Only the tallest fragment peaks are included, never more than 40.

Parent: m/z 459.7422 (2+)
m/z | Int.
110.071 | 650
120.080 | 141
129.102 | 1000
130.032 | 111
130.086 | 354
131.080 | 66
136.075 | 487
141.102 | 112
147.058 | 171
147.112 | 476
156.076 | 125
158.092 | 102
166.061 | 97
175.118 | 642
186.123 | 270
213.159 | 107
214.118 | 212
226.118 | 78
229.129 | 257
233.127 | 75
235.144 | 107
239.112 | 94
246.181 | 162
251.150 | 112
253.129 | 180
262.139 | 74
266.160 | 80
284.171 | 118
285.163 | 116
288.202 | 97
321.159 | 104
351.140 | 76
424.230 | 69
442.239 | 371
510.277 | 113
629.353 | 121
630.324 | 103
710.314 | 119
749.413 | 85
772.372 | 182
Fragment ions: y1 +K 147.112, y2 +D 262.139, b3 +AGR 285.163, b5 +PQ 510.277, b7 +FD 772.372, y1-H2O 129.102, y1-NH3 130.086, immonium F 120.080
Peptide candidates: {"AGRPQFDK": "99%"}
Monoisotopic mass: 917.4719 Da
Explained intensity: 31%
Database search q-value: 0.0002
Taxon: Homo sapiens
Neutral mass: 917.470 Da
Order not shown by the fragments: A1-R3, P4-Q5

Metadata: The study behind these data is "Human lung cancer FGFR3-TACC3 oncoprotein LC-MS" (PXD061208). Taxon: Homo sapiens. Sample details: strain: A549; material: cell lysate immunoprecipitate; genotype: FGFR3 overexpression; extract: anti-FLAG immunoprecipitation. The peptides result from digestion with trypsin. The measurements used Orbitrap Exploris 480 as the mass spectrometer and HCD for fragmentation.